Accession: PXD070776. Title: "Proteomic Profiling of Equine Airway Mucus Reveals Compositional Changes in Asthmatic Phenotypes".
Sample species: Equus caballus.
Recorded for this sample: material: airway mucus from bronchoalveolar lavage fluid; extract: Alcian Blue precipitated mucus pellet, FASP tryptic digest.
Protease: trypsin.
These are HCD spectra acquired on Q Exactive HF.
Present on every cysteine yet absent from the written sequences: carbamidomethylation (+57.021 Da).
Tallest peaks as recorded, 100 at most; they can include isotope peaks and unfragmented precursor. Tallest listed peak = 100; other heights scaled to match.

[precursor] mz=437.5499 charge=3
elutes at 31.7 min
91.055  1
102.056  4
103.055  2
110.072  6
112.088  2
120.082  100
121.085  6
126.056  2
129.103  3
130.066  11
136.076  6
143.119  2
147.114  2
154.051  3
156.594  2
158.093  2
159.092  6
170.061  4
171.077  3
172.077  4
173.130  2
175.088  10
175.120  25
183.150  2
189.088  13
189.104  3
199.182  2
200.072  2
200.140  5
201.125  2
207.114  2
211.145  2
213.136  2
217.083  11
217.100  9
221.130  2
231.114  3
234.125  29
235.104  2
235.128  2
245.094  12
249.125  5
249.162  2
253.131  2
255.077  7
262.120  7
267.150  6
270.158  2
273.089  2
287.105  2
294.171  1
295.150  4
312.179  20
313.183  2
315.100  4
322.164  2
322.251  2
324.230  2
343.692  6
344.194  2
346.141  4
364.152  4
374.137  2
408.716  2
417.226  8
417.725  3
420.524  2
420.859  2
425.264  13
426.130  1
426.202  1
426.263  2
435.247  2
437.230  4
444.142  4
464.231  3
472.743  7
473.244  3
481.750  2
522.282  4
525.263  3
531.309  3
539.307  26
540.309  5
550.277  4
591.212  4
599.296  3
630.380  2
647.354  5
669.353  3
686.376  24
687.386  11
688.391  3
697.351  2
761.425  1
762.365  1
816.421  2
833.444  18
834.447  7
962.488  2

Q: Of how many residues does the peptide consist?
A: Residue count: 10.

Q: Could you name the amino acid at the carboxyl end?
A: Arginine (R).

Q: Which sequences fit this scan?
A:
#1 NFSEFFNLHR (prob. 0.99)

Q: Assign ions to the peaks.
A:
y1	175.120
y2	312.179
y2++	156.594
y3	425.264
y3++	213.136
y4	539.307
y4++	270.158
y5	686.376
y5++	343.692
y6	833.444
y6++	417.226
y7	962.488
y7++	481.750
y8++	525.263
b2	262.120
y1-NH3	158.093
y2-H2O	294.171
y2-NH3	295.150
y4-NH3	522.282
y5-NH3	669.353
y6-NH3	816.421
y6-NH3++	408.716
y7-H2O++	472.743
b2-NH3	245.094
a2	234.125
int. SE-CO	189.088
int. SE	217.083
int. FSE-H2O	346.141
int. FSE	364.152
Imm-E	102.056
Imm-H	110.072
Imm-R-NH3	112.088
Imm-F	120.082
Imm-F isotope	121.085
a2 isotope	235.128
y2 isotope	313.183
y5++ isotope	344.194
y6++ isotope	417.725
y3 isotope	426.263
y7-H2O++ isotope	473.244
y4 isotope	540.309
y5 isotope	687.386
y5 2nd isotope	688.391
y6 isotope	834.447

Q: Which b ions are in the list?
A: b2.

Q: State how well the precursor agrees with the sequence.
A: The computed m/z is 437.5474; the error is therefore +5.7 ppm.

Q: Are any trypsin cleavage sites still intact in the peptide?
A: None.

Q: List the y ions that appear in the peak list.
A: y1, y2, y3, y4, y5, y6, y7 and y8.